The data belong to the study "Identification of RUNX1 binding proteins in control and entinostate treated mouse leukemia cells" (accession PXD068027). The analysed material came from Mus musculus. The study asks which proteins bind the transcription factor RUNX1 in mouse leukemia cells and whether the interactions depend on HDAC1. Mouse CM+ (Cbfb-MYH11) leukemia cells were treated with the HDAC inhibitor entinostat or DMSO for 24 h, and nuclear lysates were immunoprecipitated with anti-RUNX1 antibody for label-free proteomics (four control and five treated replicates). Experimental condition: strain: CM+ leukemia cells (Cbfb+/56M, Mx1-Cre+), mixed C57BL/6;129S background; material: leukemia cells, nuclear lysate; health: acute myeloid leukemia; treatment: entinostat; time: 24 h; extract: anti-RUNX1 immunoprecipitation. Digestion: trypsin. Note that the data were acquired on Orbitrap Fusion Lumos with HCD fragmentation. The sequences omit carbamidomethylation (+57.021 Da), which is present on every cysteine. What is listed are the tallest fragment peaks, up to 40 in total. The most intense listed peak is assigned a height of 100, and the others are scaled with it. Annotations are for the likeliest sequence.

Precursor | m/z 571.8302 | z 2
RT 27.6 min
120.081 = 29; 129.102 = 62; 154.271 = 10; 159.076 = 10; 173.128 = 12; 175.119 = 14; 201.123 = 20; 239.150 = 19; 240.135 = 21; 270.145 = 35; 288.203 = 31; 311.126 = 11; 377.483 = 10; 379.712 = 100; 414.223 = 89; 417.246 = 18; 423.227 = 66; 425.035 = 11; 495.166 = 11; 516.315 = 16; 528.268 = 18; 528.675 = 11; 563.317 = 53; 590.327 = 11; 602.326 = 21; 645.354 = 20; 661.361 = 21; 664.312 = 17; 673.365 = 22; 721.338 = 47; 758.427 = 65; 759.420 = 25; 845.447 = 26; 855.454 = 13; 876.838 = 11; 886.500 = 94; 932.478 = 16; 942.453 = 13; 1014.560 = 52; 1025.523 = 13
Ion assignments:
| m/z | ion |
|---|---|
| 175.119 | y1 +R |
| 288.203 | y2 +L |
| 417.246 | y3 +E |
| 886.500 | y7 |
| 1014.560 | y8 +Q |
| 855.454 | b7 |
| 239.150 | b2-H2O |
| 240.135 | b2-NH3 |
| 563.317 | p-NH3²⁺ |
Proposed sequence: KQLVQEELR
Chance of being right: 98%
Could also be: none found
Theoretical neutral mass: 1141.6455 Da
Error: +0.3 ppm
Backbone bonds with an ion: 5 of 8
Protein's organism: Mus musculus
Precursor neutral mass: 1141.646 Da
Order not shown by the fragments: L3-E6